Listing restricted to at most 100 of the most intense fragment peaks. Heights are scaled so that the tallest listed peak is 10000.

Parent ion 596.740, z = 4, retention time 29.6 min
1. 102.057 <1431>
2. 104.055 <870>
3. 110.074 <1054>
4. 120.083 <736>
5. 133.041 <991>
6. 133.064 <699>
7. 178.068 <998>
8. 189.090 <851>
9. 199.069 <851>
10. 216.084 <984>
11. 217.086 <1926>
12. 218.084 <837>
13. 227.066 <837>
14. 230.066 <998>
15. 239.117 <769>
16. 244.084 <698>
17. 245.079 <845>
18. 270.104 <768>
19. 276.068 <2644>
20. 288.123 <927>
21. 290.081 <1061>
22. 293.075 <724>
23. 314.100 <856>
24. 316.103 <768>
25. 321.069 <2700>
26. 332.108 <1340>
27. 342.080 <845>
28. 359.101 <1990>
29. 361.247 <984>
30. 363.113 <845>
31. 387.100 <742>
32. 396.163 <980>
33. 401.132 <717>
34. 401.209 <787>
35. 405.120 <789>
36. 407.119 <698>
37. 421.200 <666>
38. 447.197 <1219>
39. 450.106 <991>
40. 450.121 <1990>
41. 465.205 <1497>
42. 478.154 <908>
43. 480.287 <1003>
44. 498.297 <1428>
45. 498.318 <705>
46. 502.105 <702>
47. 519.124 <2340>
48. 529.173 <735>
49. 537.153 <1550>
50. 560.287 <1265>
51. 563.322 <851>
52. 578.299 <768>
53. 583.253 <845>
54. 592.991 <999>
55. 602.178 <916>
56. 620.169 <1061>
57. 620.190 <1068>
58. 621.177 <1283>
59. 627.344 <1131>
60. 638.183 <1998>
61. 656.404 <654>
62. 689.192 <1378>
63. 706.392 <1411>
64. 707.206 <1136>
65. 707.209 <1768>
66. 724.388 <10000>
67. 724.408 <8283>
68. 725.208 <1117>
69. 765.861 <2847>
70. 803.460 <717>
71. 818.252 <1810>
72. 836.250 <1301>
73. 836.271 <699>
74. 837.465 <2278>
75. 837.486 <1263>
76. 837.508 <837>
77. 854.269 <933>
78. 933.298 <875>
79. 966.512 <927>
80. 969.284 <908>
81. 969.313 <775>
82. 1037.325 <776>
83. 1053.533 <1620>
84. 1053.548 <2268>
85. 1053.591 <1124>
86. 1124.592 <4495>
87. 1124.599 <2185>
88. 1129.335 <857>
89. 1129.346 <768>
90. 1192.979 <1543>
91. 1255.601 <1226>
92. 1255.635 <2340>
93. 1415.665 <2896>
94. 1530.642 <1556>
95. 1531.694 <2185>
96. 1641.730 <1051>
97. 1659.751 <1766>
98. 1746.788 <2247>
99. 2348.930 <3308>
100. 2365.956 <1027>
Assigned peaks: 361.25 y(3), 498.30 y(4), 627.34 y(5), 724.41 y(6), 837.49 y(7), 966.51 y(8), 1053.55 y(9), 1124.59 y(10), 1255.64 y(11), 1415.67 y(12), 765.86 y(13)^2+, 1659.75 y(14), 1746.79 y(15), 321.07 b(2), 450.11 b(3), 537.15 b(4), 638.18 b(5), 854.27 b(7), 969.28 b(8), 1129.34 b(9), 480.29 y(4)-H2O, 706.39 y(6)-H2O, 1641.73 y(14)-H2O, 519.12 b(4)-H2O, 620.19 b(5)-H2O, 707.21 b(6)-H2O, 836.25 b(7)-H2O, 133.04 a(1), 293.08 a(2), 314.10 int(SED-H2O), 332.11 int(SED), 104.06 Imm-M, 110.07 Imm-H
Putative peptide: C[+57.0215]C[+57.0215]ESTSEDC[+57.0215]MASELPEHTIK (secure, 99%)
Modified residues: carbamidomethylation on C1, carbamidomethylation on C2 and carbamidomethylation on C9
Molecular formula: C93H150N26O39S4
Explained intensity: 41%
Backbone bonds with an ion: 16 of 19
Protein match: Vitamin D-binding protein (Gc, P21614)
Precursor neutral mass: 2382.931 Da
Order not fixed by the main ion series: T18-K20

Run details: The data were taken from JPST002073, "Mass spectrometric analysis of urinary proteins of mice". Species sampled: Mus musculus. Mouse urinary proteins analysed by semiquantitative LC-MS/MS on a TripleTOF 5600. Recorded for this sample: material: urine. Proteins were subjected to digestion with trypsin. Instrument: TripleTOF 5600.